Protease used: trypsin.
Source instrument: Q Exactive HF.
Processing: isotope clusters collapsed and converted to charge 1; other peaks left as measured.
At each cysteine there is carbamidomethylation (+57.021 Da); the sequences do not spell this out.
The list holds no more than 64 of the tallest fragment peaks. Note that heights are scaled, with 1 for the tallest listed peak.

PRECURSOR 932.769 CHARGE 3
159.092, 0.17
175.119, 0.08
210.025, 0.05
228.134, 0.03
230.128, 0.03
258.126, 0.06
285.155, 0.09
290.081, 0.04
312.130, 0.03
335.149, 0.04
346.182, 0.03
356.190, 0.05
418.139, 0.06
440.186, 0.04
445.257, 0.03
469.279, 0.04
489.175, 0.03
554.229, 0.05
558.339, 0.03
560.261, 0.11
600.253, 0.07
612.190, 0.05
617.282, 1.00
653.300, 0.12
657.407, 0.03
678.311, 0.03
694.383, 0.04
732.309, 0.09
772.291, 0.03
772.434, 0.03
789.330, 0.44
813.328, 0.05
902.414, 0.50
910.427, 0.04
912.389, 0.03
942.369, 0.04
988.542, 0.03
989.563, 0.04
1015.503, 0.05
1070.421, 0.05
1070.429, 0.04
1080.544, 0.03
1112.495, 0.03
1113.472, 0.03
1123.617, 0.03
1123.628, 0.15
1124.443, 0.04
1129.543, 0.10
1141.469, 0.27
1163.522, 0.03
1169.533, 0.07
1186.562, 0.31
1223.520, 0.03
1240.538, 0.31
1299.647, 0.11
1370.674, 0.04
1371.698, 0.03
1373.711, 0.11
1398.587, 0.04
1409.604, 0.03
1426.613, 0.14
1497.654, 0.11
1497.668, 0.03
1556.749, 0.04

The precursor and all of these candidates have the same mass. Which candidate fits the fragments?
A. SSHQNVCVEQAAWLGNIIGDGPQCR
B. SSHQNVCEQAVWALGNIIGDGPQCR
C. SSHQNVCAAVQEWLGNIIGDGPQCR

B: SSHQNVCEQAVWALGNIIGDGPQCR. Matching the b and y ions to the spectrum gives 20 for A, 24 for B and 17 for C.

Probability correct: 99%
Annotated peaks: 159.092 [W immonium] | 175.119 [y1] | 228.134 [internal-NI] | 230.128 [internal-WA-CO] | 258.126 [internal-WA] | 285.155 [internal-LGN] | 290.081 [internal-CE] | 312.130 [b3] | 335.149 [y2] | 356.190 [internal-ALGN] | 418.139 [internal-CEQ] | 440.186 [b4] | 489.175 [internal-CEQA] | 554.229 [b5] | 560.261 [y4] | 600.253 [y5-NH3] | 617.282 [y5] | 653.300 [b6] | 732.309 [y6] | 789.330 [y7] | 813.328 [b7] | 902.414 [y8] | 942.369 [b8] | 1015.503 [y9] | 1070.429 [b9] | 1113.472 [a10] | 1124.443 [b10-NH3] | 1129.543 [y10] | 1141.469 [b10] | 1169.533 [y11-NH3] | 1186.562 [y11] | 1223.520 [b11-NH3] | 1240.538 [b11] | 1299.647 [y12] | 1370.674 [y13] | 1426.613 [b12] | 1497.654 [b13] | 1556.749 [y14]